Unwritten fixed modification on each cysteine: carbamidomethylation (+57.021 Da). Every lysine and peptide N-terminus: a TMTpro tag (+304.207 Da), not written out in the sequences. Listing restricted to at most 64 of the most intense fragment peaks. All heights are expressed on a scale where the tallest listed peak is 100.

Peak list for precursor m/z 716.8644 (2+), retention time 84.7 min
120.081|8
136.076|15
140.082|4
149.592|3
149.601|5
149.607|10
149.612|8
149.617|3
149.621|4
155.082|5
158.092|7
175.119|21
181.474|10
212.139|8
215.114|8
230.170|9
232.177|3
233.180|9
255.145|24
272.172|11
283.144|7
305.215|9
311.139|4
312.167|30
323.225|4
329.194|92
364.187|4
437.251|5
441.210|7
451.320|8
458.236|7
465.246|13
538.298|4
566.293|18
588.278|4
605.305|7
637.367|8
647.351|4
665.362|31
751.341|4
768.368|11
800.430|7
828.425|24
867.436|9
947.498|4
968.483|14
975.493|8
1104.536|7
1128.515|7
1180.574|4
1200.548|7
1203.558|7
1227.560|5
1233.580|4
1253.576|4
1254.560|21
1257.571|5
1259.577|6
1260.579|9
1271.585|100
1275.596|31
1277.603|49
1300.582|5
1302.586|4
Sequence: CTVYFEGPR
Match confidence: 99%
Mods: only the fixed ones | Elemental formula: C58[13C]7H98N14[15N]2O18S | Monoisotopic mass: 1431.7141 Da | Precursor error: +0.1 ppm | Cleavages seen: 8 of 8 | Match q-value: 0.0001 | Protein: Prolow-density lipoprotein receptor-related protein 1 (Lrp1, Q91ZX7) | Residues: 4331-4339 | Protein's organism: Mus musculus | Order not fixed by the main ion series: none
What each peak is: 120.081 imm. F, 136.076 imm. Y, 155.082 int. GP, 158.092 y1-NH3, 175.119 y1, 255.145 y2-NH3, 272.172 y2, 283.144 int. YF-CO, 305.215 tag ion, 311.139 int. YF, 312.167 y3-NH3, 329.194 y3, 364.187 int. TVY, 437.251 a1, 441.210 y4-NH3, 458.236 y4, 465.246 b1, 538.298 a2, 566.293 b2, 588.278 y5-NH3, 605.305 y5, 637.367 a3, 647.351 b3-H2O, 665.362 b3, 751.341 y6-NH3, 768.368 y6, 800.430 a4, 828.425 b4, 867.436 y7, 947.498 a5, 968.483 y8, 975.493 b5, 1104.536 b6

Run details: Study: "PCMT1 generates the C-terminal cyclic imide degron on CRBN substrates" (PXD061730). The study's record names Homo sapiens and Mus musculus. Conditions of this sample: run type: fraction series; material: hippocampus; tmt channels: wild type and Crbn knockout mice (4 each); fraction: 7. Protein digestion was performed with trypsin. Tandem mass spectra were obtained on Orbitrap Eclipse by means of HCD fragmentation.